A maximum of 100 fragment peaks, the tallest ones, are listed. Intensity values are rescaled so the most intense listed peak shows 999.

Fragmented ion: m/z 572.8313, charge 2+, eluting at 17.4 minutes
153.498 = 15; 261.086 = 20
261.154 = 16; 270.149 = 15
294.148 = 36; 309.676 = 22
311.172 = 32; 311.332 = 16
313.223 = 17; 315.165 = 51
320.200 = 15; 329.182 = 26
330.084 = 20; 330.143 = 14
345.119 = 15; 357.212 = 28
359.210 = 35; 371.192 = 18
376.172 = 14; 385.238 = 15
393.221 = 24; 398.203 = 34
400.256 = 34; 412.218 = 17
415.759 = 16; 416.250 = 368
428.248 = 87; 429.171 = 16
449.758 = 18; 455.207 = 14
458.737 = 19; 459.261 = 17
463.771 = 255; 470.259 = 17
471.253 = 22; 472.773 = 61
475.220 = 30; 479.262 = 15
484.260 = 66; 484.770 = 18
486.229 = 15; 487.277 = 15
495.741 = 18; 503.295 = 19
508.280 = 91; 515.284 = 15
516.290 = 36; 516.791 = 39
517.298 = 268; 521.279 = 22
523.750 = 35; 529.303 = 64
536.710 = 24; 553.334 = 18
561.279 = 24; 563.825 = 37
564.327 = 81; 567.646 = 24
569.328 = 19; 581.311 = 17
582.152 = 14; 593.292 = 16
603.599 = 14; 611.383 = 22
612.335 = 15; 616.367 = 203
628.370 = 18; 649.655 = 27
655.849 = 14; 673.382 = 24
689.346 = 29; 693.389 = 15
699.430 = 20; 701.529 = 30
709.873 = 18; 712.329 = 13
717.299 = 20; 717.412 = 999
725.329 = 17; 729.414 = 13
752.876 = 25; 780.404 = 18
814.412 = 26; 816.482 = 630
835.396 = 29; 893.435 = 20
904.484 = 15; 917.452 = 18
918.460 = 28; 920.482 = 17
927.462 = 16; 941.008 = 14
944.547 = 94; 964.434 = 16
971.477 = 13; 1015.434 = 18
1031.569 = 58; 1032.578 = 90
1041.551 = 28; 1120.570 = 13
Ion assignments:
m/z 311.17: b3-H2O
m/z 315.17: internal SQV
m/z 329.18: b3
m/z 359.21: y7++
m/z 371.19: internal TPAT
m/z 400.26: a4
m/z 416.25: y4
m/z 428.25: b4
m/z 463.77: y9-H2O++
m/z 472.77: y9++
m/z 516.29: y10++
m/z 516.79: y10++ isotope
m/z 517.30: y5
m/z 529.30: b5
m/z 563.83: p-H2O++
m/z 616.37: y6
m/z 628.37: b6
m/z 717.41: y7
m/z 729.41: b7
m/z 816.48: y8
m/z 944.55: y9
m/z 1031.57: y10
Leading candidate: LSQVTVTPATK
Assignment confidence: 0.99
Elemental formula: C50H89N13O17
Error: -1.7 ppm
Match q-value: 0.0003
Precursor neutral mass: 1143.648 Da

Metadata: Species: Sus scrofa domesticus. Whole-cell SDS lysates or GFP-Trap affinity purifications were digested with trypsin by FASP and desalted on C18 tips. Peptides were run by nanoElute reversed-phase LC (65 min gradient) on a timsTOF Pro. The sample: strain: WSL (wild boar lung cell line); material: cells; genotype: overexpression of ASFV pI73R-GFP. Enzymatic digestion was performed using trypsin. Acquisition was done on timsTOF Pro.